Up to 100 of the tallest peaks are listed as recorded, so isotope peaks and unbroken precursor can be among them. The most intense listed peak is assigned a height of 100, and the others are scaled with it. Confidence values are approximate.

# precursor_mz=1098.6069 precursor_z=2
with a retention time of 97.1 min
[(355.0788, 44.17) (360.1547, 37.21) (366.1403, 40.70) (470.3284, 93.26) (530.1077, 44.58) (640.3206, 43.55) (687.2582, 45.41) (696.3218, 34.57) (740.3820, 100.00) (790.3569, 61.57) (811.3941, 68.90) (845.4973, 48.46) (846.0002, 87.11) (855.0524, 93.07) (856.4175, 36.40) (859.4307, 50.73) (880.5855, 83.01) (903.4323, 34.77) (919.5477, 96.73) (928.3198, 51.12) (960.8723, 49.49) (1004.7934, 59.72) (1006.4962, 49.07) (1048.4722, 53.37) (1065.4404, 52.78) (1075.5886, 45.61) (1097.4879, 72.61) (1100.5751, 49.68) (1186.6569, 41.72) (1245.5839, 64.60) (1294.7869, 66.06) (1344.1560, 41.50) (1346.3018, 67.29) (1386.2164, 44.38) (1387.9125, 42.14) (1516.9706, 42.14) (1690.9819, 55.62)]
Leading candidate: (+26.02)-EGFFPWIDQVAPTLVPLLK
Reliability: toss-up, 40%
Observed mass: 2195.199 Da
Fragment assignments:
360.1547 b3
470.3284 y4
790.3569 b6
845.4973 y15 2+
846.0002 y15 2+ isotope
880.5855 y8
903.4323 b7
1245.5839 b10

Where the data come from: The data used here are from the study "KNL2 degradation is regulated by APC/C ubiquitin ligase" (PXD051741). Derived from Arabidopsis thaliana. The sample: extract: IgG bead affinity purification, in-gel tryptic digest. Protein cleavage by trypsin. Note that the instrument was maXis.